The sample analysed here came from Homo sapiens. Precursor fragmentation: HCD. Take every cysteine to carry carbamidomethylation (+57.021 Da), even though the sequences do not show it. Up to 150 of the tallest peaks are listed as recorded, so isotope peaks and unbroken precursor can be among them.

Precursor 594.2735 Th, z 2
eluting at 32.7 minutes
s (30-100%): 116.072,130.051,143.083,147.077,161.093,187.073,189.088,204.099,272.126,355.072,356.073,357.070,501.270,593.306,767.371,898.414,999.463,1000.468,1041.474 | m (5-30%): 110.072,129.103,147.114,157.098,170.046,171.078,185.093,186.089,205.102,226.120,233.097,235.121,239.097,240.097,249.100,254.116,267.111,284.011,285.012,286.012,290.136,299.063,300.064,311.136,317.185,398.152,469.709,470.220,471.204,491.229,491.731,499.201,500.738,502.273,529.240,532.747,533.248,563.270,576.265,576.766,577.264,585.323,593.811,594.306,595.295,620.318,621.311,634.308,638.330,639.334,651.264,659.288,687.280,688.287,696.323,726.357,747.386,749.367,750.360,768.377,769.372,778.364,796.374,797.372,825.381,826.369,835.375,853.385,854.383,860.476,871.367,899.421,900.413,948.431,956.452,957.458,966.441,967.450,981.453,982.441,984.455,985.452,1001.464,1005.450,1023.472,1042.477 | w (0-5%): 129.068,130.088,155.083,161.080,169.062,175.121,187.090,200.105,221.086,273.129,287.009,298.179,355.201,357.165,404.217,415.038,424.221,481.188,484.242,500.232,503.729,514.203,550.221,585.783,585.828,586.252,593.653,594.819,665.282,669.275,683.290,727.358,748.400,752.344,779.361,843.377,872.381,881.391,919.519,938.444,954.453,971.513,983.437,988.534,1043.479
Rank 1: STTMEHPSLGQ (99%)
Formula: C48H78N14O19S; Observed mass: 1186.532 Da
Matched peaks: 110.07 Imm-H, 129.07 y1-H2O+, 130.05 y1-NH3+, 147.08 y1+, 157.10 int PS-CO, 161.09 a2+, 171.08 b2-H2O+, 185.09 int PS, 186.09 y2-H2O+, 187.07 y2-NH3+, 189.09 b2+, 204.10 y2+, 205.10 int TM-CO, 233.10 int TM, 235.12 int HP, 249.10 int EH-H2O, 267.11 int EH, 272.13 b3-H2O+, 273.13 b3-H2O+ 13C, 290.14 b3+, 298.18 int PSL, 317.19 y3+, 355.20 int PSLG, 398.15 int MEH, 404.22 y4+, 484.24 y5-NH3+, 491.23 y9-H2O++, 491.73 y9-H2O++ 13C, 499.20 int TMEH, 500.23 y9++, 501.27 y5+, 502.27 y5+ 13C, 550.22 b5+, 620.32 y6-H2O+, 638.33 y6+, 639.33 y6+ 13C, 659.29 a6+, 669.28 b6-H2O+, 687.28 b6+, 688.29 b6+ 13C, 749.37 y7-H2O+, 767.37 y7+, 768.38 y7+ 13C, 843.38 a8+, 871.37 b8+, 881.39 y8-NH3+, 898.41 y8+, 899.42 y8+ 13C, 956.45 a9+, 957.46 a9+ 13C, 966.44 b9-H2O+, 967.45 b9-H2O+ 13C, 981.45 y9-H2O+, 982.44 y9-NH3+, 983.44 y9-NH3+ 13C, 984.46 b9+, 985.45 b9+ 13C, 999.46 y9+, 1000.47 y9+ 13C, 1001.46 y9+ 13C2, 1023.47 b10-H2O+, 1041.47 b10+, 1042.48 b10+ 13C, 1043.48 b10+ 13C2